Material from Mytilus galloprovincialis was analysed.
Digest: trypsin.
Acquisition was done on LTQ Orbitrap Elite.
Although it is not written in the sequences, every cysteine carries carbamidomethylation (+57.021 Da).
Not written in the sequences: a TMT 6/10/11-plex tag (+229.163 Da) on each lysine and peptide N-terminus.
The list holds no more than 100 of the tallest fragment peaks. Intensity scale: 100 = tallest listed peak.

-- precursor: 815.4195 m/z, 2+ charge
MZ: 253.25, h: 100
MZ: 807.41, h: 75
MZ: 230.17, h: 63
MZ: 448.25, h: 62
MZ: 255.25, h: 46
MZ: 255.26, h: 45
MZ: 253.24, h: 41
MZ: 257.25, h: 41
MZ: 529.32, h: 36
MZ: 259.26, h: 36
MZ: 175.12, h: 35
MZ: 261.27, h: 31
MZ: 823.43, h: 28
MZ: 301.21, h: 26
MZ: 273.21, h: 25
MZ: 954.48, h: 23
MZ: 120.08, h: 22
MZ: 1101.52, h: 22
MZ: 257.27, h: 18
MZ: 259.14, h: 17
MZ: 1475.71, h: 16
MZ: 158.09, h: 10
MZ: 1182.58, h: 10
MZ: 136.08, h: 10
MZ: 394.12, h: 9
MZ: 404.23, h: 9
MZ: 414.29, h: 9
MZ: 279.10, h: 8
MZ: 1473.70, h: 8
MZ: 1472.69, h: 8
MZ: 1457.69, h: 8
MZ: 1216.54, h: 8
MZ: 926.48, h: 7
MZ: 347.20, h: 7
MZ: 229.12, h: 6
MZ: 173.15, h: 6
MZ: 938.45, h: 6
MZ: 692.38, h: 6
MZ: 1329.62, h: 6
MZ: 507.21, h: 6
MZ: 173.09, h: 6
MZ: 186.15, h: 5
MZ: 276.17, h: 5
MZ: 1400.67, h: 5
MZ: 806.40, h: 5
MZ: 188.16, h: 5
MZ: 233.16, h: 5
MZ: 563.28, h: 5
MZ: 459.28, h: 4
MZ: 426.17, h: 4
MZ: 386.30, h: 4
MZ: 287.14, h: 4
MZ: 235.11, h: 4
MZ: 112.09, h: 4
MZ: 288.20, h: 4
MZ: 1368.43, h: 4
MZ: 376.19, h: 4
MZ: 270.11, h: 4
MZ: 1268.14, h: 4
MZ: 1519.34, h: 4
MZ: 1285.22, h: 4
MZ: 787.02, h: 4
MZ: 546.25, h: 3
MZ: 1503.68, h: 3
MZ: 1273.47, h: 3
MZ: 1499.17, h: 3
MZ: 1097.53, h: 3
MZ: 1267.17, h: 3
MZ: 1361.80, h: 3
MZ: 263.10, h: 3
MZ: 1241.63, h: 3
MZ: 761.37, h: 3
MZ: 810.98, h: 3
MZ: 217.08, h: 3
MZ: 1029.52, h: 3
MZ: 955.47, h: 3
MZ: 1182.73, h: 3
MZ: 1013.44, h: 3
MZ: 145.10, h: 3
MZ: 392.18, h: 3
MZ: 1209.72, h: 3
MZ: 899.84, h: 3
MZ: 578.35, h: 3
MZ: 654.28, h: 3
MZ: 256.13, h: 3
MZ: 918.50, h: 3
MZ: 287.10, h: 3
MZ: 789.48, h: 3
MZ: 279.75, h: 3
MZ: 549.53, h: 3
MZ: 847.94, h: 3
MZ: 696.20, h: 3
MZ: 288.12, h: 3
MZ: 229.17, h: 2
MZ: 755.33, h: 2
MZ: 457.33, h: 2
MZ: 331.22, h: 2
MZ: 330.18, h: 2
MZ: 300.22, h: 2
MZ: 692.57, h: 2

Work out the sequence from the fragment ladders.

Precursor m/z 815.4195 at 2+ works out to 1628.824 Da neutral mass.

In the y series, reading runs from the C-terminus and begins at water plus a proton (19.018):
y1 175.12: +156.10 = R
y2 276.17: +101.05 = T
y3 347.20: +71.03 = A
y4 448.25: +101.05 = T
y5 563.28: +115.03 = D
y7 823.43: +260.15 = a gap that fits F + L/I (order open)
y8 938.45: +115.02 = D
y9 1101.52: +163.07 = Y
y10 1216.54: +115.02 = D
y11 1329.62: +113.08 = L/I
MH+ exceeds the last y ion by 300.21, corresponding to A with the terminal +229.16

In the b series, reading runs from the N-terminus and begins at a proton (1.007):
b1 301.21: +300.20 = A with the terminal +229.16
b2 414.29: +113.08 = L/I
b3 529.32: +115.03 = D
b4 692.38: +163.06 = Y
b5 807.41: +115.03 = D
b6 954.48: +147.07 = F
b8 1182.58: +228.10 = a gap that fits D + L/I, or E + V, or M + P, or N + N (order open)

Between the cleavages of b 954.48 and y 563.28, by the precursor mass: 113.08 = L/I

Peptide matched to the spectrum: ALDYDFIDTATR, computed mass 1628.825 Da. The steps do not tell L from I, so the letters chosen there are not shown by the ladders.

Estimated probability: 0.99
Peak annotations: 807.41 b5 | 230.17 intact tag | 448.25 y4 | 529.32 b3 | 175.12 y1 | 823.43 y7 | 301.21 b1 | 273.21 a1 | 954.48 b6 | 120.08 imm(F) | 1101.52 y9 | 259.14 y2-NH3 | 158.09 y1-NH3 | 1182.58 b8 | 136.08 imm(Y) | 394.12 int(DYD) | 414.29 b2 | 279.10 int(DY) | 1216.54 y10 | 926.48 a6 | 347.20 y3 | 229.12 int(LD) | 938.45 y8 | 692.38 b4 | 1329.62 y11 | 507.21 int(LDYD) | 173.09 int(TA) | 276.17 y2 | 806.40 y7-NH3 | 563.28 y5 | 426.17 int(YDF) | 386.30 a2 | 235.11 int(DF-CO) | 112.09 imm(R-NH3) | 376.19 int(DFI) | 270.11 int(DTA-H2O) | 546.25 y5-NH3 | 263.10 int(DF) | 217.08 int(DT) | 145.10 int(TA-CO) | 392.18 int(LDY) | 288.12 int(DTA) | 330.18 y3-NH3